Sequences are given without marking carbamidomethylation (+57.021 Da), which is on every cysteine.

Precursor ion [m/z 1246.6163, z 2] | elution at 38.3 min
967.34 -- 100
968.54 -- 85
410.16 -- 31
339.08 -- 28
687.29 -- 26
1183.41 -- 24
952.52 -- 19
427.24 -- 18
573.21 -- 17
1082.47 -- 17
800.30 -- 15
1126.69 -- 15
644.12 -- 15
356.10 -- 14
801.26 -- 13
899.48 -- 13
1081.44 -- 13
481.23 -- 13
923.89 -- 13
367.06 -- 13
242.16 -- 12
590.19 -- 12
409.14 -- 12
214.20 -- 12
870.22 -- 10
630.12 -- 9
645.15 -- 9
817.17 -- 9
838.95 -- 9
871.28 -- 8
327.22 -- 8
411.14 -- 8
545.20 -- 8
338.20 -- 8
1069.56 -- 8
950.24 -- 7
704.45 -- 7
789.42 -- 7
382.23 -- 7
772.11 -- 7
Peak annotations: 367.06 y(3) | 481.23 y(4) | 644.12 y(5) | 870.22 y(7) | 967.34 y(8) | 1081.44 y(9) | 242.16 b(2) | 356.10 b(3) | 427.24 b(4) | 590.19 b(5) | 704.45 b(7) | 817.17 b(8) | 950.24 y(8)-NH3 | 338.20 b(3)-H2O | 339.08 b(3)-NH3 | 409.14 b(4)-H2O | 410.16 b(4)-NH3 | 573.21 b(5)-NH3 | 630.12 b(6)-NH3 | 687.29 b(7)-NH3 | 800.30 b(8)-NH3 | 899.48 b(9)-NH3 | 214.20 a(2) | 789.42 a(8) | 411.14 b(4)-NH3 13C
Potential peptides:
- QLNAYGGIVVTASHNPPEYNGYK [near certain]
Modified residues: none; Elemental formula: C112H166N30O35; Error: +1.9 ppm; Explained intensity: 63%; Cleavages seen: 12 of 22; Source protein: Phosphoglucomutase (pgcA, P18159); Measured neutral mass: 2491.218 Da; Stretches of unproven order: Q1-L2, V9-H14, P17-E18, G21-K23

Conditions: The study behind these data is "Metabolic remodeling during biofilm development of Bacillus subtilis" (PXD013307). Species: Bacillus subtilis subsp. subtilis NCIB 3610 = ATCC 6051 = DSM 10. Sample details: strain: NCIB 3610; material: pellicle biofilm cells; time: 32 h. Protease used: trypsin. The experiment used HCD for fragmentation. Expect fragment mass errors of up to 0.5 m/z.